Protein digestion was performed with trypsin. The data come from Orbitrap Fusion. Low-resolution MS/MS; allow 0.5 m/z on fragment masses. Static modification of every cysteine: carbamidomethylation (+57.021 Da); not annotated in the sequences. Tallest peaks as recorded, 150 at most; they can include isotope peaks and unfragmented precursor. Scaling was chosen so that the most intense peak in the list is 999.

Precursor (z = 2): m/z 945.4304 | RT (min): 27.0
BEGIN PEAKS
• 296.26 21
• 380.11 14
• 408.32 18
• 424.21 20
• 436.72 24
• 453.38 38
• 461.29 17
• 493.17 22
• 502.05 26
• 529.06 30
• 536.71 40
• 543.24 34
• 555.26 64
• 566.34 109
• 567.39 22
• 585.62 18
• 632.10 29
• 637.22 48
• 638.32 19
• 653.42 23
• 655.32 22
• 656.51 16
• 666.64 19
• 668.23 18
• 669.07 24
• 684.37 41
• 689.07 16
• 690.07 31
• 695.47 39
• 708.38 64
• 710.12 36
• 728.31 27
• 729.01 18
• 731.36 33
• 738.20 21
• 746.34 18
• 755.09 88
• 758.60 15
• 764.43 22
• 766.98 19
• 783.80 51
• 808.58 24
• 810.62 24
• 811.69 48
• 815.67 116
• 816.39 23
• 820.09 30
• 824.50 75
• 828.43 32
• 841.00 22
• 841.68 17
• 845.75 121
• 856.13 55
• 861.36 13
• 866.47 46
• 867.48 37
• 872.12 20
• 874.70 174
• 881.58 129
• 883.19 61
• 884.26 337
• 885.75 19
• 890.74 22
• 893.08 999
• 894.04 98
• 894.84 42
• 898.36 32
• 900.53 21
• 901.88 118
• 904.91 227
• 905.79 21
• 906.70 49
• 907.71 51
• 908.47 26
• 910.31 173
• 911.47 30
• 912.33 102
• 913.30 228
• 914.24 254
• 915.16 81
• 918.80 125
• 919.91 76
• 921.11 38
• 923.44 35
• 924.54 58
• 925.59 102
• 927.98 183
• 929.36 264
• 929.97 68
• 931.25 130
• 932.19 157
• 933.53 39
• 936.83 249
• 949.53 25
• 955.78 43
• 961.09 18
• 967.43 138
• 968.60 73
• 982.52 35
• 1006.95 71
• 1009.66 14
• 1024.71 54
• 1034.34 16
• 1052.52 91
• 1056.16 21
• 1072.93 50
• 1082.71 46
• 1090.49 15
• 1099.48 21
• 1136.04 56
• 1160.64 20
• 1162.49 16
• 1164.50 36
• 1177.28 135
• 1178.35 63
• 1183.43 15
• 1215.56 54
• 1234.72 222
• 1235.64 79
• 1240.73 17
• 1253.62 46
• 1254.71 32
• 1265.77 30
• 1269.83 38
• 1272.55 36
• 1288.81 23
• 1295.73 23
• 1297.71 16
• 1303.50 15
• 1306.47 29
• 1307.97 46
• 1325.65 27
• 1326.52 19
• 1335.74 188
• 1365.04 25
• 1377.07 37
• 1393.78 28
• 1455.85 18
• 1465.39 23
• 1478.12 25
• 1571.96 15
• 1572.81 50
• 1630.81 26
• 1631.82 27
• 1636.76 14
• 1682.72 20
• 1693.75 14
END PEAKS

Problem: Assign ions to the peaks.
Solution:
y5	566.34
y7 +AA	708.38
y9 +GT	866.47
y10 +T	967.43
y13 +GPL	1234.72
y14 +T	1335.74
y16++ +FM[+15.9949]	815.67
b4	555.26
b8	923.44
b9 +T	1024.71
b12 +GTA	1253.62
y10-H2O	949.53
b6-H2O	695.47
b14-H2O	1393.78
a16	1630.81
precursor-H2O++	936.83
y5 isotope	567.39
y10 isotope	968.60
b12 isotope	1254.71

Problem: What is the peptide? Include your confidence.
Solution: M[+15.9949]IFM[+15.9949]TGPLTGTAASCSGR
Certainty: confident, 99%

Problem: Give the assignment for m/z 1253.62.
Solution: The peak at m/z 1253.62 comes from b12, that is, the first 12 residues (MIFMTGPLTGTA), charge 1+.

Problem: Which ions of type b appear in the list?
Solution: b4, b8, b9 and b12.

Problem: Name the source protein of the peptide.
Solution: Aldehyde ferredoxin oxidoreductase (B2M23_16025, A0AAC9W3R8), residues 59 to 76 (shared; other genes: 1).

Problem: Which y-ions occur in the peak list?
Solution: y5, y7, y9, y10, y13, y14 and y16.